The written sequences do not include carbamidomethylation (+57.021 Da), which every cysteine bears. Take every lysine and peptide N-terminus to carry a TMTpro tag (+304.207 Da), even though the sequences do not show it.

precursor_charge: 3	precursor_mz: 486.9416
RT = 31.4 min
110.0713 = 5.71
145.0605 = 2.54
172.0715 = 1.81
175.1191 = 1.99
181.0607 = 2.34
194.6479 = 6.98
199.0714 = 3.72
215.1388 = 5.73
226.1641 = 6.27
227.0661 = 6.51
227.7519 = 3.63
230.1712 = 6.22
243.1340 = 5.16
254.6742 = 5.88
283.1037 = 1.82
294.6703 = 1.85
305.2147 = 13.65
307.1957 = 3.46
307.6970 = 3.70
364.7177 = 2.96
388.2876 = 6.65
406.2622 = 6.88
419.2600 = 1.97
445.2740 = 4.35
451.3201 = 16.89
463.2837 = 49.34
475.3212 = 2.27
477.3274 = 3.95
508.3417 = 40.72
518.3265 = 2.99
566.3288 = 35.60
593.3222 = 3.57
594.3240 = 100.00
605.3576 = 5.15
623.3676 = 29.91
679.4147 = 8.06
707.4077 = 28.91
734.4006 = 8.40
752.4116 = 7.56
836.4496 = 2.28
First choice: TGMLEDGK
Estimated confidence: 99%
Mods: only the fixed ones
Elemental formula: C50[13C]14H109N11[15N]4O20S
Error: -1.1 ppm
Backbone bonds with an ion: 7 of 7
Neutral mass: 1457.803 Da
Specificity: one end was not made by the enzyme
Labelled peaks: b3 = 594.3240 | b2 = 463.2837 | y2 = 508.3417 | a3 = 566.3288 | y3 = 623.3676 | b4 = 707.4077 | y1 = 451.3201 | whole tag = 305.2147 | y4-H2O = 734.4006 | a4 = 679.4147 | y4 = 752.4116 | b1 = 406.2622 | y1(2+) = 226.1641 | y2(2+) = 254.6742 | int LE-CO = 215.1388 | int LE = 243.1340 | y3-H2O = 605.3576 | b2-H2O = 445.2740 | b5 = 836.4496

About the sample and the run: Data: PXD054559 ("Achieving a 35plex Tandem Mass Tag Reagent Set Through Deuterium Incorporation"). The sample analysed here came from Homo sapiens. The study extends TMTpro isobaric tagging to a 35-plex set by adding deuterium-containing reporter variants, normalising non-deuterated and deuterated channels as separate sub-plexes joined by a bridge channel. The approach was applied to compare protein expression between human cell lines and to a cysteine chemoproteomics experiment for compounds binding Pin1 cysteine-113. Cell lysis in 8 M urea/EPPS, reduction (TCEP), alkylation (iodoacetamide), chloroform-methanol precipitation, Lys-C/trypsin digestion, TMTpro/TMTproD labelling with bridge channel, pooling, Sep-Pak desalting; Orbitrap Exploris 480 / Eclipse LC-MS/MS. Recorded for this sample: material: cells. Digestion was done with trypsin. How were the ions fragmented? By HCD.